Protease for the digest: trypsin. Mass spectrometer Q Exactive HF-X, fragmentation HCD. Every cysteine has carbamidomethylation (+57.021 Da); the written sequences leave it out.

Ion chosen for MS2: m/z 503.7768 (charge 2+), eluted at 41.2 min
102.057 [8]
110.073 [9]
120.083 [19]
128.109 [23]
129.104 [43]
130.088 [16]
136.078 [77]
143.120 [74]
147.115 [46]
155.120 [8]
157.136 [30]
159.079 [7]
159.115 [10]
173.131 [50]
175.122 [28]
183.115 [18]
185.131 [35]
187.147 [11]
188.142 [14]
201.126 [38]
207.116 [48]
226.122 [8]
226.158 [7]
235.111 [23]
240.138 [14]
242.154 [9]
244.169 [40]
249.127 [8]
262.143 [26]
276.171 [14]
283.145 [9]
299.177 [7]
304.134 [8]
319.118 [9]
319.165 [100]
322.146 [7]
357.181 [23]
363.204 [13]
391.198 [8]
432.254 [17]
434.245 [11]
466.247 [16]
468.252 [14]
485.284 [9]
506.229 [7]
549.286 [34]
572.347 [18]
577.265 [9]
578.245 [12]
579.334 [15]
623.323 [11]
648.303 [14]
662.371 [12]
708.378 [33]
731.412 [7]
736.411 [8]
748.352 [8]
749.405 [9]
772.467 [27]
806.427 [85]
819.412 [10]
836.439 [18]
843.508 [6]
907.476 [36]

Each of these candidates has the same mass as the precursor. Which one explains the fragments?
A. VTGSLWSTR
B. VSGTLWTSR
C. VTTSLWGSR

Candidate A: VTGSLWSTR.

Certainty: very high
Ion assignments: 173.131: a2, 175.122: y1, 183.115: b2-18, 201.126: b2, 240.138: b3-18, 276.171: y2, 363.204: y3, 549.286: y4, 662.371: y5, 749.405: y6, 806.427: y7, 907.476: y8
Probably mixed in: YASLGASIPK, 2+, precursor 503.79. Ions: 147.115: y1, 235.111: b2, 244.169: y2, 322.146: b3, 572.347: y6, 772.467: y8, 843.508: y9